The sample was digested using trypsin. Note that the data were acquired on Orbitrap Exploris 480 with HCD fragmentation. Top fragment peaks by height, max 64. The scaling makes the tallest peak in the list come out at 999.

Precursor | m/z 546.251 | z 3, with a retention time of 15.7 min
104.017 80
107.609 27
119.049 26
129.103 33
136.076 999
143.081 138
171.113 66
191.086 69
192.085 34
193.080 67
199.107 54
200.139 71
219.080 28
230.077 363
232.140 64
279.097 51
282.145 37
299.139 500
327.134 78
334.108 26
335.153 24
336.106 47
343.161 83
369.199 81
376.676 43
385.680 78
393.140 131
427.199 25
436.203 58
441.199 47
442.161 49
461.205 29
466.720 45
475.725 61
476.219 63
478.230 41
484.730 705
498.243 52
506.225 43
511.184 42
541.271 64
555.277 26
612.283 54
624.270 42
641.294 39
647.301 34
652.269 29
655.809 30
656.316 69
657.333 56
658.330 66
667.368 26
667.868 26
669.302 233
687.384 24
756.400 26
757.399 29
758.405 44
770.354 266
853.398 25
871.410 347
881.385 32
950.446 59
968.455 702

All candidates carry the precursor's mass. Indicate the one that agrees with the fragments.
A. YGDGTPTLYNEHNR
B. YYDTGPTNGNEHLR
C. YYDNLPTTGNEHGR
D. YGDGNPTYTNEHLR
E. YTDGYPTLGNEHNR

C = YYDNLPTTGNEHGR. b and y ion matches: 4 for A, 3 for B, 15 for C, 1 for D and 3 for E.

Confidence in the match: 99%
Assigned peaks: 136.076 [Y immonium] | 171.113 [int(PT-CO)] | 199.107 [int(PT)] | 230.077 [int(DN)] | 232.140 [y2+] | 279.097 [int(YD)] | 299.139 [a2+] | 327.134 [b2+] | 335.153 [y6++] | 343.161 [int(DNL)] | 369.199 [y3+] | 376.676 [y7-H2O++] | 385.680 [y7++] | 393.140 [int(YDN)] | 427.199 [y8-H2O++] | 436.203 [y8++] | 442.161 [b3+] | 475.725 [y9-H2O++] | 476.219 [y9-NH3++] | 484.730 [y9++] | 498.243 [y4+] | 506.225 [int(YDNL)] | 541.271 [y10++] | 612.283 [y5+] | 647.301 [y12-NH3++] | 652.269 [b5-NH3+] | 655.809 [y12++] | 669.302 [y6+] | 770.354 [y7+] | 853.398 [y8-H2O+] | 871.410 [y8+] | 950.446 [y9-H2O+]